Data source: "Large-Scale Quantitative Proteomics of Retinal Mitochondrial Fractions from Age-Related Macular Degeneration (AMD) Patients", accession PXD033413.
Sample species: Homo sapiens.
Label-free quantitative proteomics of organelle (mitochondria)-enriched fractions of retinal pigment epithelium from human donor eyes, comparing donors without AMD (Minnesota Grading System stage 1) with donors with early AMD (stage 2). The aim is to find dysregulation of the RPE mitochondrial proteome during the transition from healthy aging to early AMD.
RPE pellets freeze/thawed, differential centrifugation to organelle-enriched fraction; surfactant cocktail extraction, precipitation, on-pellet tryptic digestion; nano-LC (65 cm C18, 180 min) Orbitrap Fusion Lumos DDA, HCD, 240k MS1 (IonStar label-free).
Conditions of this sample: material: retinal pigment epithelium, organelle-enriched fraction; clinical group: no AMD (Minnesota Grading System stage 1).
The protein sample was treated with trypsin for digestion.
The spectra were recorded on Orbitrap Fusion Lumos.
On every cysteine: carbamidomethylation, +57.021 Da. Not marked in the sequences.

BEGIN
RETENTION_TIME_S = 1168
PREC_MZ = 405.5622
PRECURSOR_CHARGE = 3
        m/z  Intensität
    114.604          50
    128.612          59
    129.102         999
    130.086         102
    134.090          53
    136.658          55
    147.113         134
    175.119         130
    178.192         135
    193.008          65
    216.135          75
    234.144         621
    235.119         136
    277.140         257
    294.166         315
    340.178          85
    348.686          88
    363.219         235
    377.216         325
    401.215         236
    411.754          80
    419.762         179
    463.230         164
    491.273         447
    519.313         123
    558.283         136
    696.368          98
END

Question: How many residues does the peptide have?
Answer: The peptide is 10 residues long.

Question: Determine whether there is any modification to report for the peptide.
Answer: The answer is no.

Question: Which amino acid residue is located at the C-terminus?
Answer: It is lysine (K).

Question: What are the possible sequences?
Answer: HRPKPHLDSK
Match probability: 0.99

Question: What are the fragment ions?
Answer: 147.113: y(1), 234.144: y(2), 696.368: y(6), 348.686: y(6)++, 294.166: b(2), 519.313: b(4), 377.216: b(6)++, 491.273: b(8)++, 129.102: y(1)-H2O, 130.086: y(1)-NH3, 216.135: y(2)-H2O, 340.178: y(6)-NH3++, 277.140: b(2)-NH3, 363.219: a(3), 235.119: internal-PH, 463.230: internal-PHLD

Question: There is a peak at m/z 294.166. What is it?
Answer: Peak m/z 294.166 -> b(2): the first 2 residues (HR), charge 1+.